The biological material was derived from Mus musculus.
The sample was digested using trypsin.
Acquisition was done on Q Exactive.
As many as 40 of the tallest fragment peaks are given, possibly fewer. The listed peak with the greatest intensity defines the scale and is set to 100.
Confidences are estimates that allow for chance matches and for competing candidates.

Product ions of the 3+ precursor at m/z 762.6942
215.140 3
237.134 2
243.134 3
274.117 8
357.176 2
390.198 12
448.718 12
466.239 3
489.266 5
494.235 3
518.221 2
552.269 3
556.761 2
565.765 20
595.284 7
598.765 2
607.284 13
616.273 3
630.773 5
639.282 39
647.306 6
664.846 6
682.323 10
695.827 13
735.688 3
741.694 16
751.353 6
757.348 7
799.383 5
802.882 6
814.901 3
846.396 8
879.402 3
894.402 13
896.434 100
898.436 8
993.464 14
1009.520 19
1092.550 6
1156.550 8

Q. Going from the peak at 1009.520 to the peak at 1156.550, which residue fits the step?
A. A difference of 147.030 is observed; it matches methionine (M) with oxidation, residue mass 147.035.

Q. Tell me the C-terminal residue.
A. R, arginine.

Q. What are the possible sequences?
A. LENHTSPDVHM[Oxidation]LPGGGAHGSTR (secure, 99%)

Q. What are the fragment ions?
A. 215.14 (a2); 237.13 (VH internal); 243.13 (b2); 357.18 (b3); 448.72 (y10²⁺); 466.24 (a4); 494.24 (b4); 556.76 (b10-H2O²⁺); 565.77 (b10²⁺); 595.28 (b5); 630.77 (b11-NH3²⁺); 639.28 (b11²⁺); 647.31 (y13²⁺); 682.32 (b6); 695.83 (b12²⁺); 799.38 (y9); 802.88 (y16²⁺); 846.40 (y17²⁺); 879.40 (y10-NH3); 894.40 (b8); 896.43 (y10); 993.46 (b9); 1009.52 (y11); 1092.55 (y12-CH4SO); 1156.55 (y12)